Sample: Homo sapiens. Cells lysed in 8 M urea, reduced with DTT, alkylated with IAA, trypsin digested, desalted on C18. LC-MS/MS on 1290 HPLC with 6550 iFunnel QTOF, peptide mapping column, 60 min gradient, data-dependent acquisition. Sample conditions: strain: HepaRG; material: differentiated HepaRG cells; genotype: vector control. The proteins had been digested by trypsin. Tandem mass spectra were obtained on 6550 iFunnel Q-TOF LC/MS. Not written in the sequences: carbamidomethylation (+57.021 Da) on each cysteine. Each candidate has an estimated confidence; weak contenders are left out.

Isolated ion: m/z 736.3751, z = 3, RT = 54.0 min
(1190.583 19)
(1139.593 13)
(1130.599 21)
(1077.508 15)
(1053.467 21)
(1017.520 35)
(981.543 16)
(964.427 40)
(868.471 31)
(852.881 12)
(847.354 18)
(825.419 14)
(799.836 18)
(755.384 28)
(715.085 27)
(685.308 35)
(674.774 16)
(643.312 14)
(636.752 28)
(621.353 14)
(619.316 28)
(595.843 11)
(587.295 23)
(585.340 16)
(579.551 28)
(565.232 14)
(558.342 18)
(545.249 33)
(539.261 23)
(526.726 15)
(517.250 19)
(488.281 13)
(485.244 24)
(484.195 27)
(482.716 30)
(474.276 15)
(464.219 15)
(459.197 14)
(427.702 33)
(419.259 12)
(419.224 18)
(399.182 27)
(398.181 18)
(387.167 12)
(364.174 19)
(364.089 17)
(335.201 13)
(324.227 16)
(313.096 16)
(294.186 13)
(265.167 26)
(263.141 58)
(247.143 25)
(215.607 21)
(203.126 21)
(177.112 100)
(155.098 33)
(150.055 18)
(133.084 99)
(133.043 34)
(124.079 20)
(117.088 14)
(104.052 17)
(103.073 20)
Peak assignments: {"y2 +LM": 263.141, "y8": 1017.520, "y9 +I": 1130.599, "b6": 619.316, "b9 +CGQ": 964.427, "b9^2": 482.716, "b10 +I": 1077.508, "b10^2": 539.261, "b11 +I": 1190.583, "internal IIP": 324.227, "internal PWN": 398.181, "internal CGQI": 459.197, "internal PWNF": 545.249, "internal PWNFPL": 755.384, "M immonium": 104.052, "C(cam) immonium": 133.043}
Likeliest peptide: HEPVGVCGQIIPWNFPLLM (confidence 0.80)
Measured neutral mass: 2206.103 Da